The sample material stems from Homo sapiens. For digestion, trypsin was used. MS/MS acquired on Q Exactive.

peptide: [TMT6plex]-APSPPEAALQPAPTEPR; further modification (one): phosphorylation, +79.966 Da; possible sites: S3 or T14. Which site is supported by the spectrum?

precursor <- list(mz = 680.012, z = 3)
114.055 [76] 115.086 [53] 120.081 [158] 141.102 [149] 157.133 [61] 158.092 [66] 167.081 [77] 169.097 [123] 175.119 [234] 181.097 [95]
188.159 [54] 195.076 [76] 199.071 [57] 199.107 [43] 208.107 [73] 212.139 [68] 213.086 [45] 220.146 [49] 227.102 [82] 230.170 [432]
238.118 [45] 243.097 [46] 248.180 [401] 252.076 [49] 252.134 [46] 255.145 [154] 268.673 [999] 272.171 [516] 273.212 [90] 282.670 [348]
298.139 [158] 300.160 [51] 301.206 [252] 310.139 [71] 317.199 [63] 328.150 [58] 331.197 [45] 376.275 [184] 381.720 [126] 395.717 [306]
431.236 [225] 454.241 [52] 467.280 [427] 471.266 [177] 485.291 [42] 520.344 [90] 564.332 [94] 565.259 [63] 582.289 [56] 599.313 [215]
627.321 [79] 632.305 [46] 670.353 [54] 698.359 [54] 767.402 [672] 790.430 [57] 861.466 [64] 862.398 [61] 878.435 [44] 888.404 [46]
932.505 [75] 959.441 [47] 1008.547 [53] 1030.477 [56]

Ion(s) b3 at 565.259, y5 at 599.313 and y7 at 767.402: match for S3, no match for T14. Site = S3; peptide = [TMT6plex]-APS[Phospho]PPEAALQPAPTEPR.

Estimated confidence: 0.99
Peak assignments: 175.119 y1 +R; 272.171 y2 +P; 599.313 y5 +PTE; 300.160 y5^2; 670.353 y6 +A; 767.402 y7 +P; 1008.547 y9 +LQ; 301.206 b1 +[TMT6plex]-A; 565.259 b3 +PS[Phospho]; 888.404 b6 +PPE; 959.441 b7 +A; 1030.477 b8 +A; 158.092 y1-17; 255.145 y2-17; 582.289 y5-17; 878.435 y8-17; 467.280 b3-98; 564.332 b4-98; 790.430 b6-98; 861.466 b7-98; 932.505 b8-98; 273.212 a1; 298.139 int. PEA; 310.139 int. PTE-18; 328.150 int. PTE; 230.170 tag ion